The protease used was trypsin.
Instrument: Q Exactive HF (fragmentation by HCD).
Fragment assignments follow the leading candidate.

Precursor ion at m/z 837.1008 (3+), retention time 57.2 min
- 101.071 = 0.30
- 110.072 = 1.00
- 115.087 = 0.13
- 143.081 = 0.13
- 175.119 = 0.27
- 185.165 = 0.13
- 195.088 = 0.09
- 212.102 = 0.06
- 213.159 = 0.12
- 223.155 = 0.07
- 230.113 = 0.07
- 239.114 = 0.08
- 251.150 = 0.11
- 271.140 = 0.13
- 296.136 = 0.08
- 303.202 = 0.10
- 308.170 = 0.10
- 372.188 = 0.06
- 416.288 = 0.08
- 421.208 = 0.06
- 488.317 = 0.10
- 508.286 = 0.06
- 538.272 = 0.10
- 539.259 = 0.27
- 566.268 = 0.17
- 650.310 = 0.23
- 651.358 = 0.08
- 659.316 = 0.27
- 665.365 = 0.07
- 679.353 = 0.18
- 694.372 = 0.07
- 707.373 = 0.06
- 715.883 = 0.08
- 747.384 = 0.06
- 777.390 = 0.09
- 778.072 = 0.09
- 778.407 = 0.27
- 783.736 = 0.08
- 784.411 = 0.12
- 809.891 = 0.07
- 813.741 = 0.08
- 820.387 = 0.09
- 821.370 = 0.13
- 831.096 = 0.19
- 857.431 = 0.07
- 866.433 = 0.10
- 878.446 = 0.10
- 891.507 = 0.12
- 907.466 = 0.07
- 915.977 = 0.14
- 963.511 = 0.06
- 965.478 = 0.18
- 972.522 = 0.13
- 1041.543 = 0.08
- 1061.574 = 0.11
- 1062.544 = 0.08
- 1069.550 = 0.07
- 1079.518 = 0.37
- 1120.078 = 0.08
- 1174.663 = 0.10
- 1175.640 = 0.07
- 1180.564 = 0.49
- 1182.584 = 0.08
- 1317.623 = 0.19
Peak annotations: 175.119: y1 +R | 488.317: y4 +TLV | 777.390: y6 +C(cam)E | 878.446: y7 +T | 965.478: y8 +S | 1079.518: y9 +N | 1180.564: y10 +T | 1317.623: y11 +H | 659.316: y11(2+) | 809.891: y14(2+) +STL | 866.433: y15(2+) +L | 915.977: y16(2+) +V | 972.522: y17(2+) +L | 1069.550: y19(2+) +GH | 1120.078: y20(2+) +T | 143.081: b2 +AA | 271.140: b3 +Q | 372.188: b4 +T | 566.268: b6 +GH | 679.353: b7 +L | 778.407: b8 +V | 891.507: b9 +L | 665.365: b13(2+) | 715.883: b14(2+) +T | 650.310: y11-18(2+) | 857.431: y15-18(2+) | 907.466: y16-17(2+) | 963.511: y17-18(2+) | 1061.574: b11-18 | 1062.544: b11-17 | 1174.663: b12-18 | 1175.640: b12-17 | 707.373: b14-17(2+) | 115.087: a2 | 538.272: a6 | 651.358: a7 | 831.096: parent-18(3+) | 185.165: internal LV-28 | 195.088: internal GH | 212.102: internal QT-18 | 213.159: internal LV | 223.155: internal HL-28 | 230.113: internal QT | 239.114: internal HT | 251.150: internal HL | 296.136: internal TGH | 308.170: internal GHL | 101.071: Imm-Q | 110.072: Imm-H
Best candidate: AAQTGHLVLSTLHTNSTC(cam)ETLVR
Est. probability: 0.99
Alternative assignments: none found
Modifications: carbamidomethylation on C18 | Molecular formula: C105H177N33O36S | Precursor error: +2.0 ppm | Intensity explained: 84% | Neutral mass: 2508.281 Da | Residues whose order the peaks leave open: G5-H6, S10-L12, C18-E19, T20-V22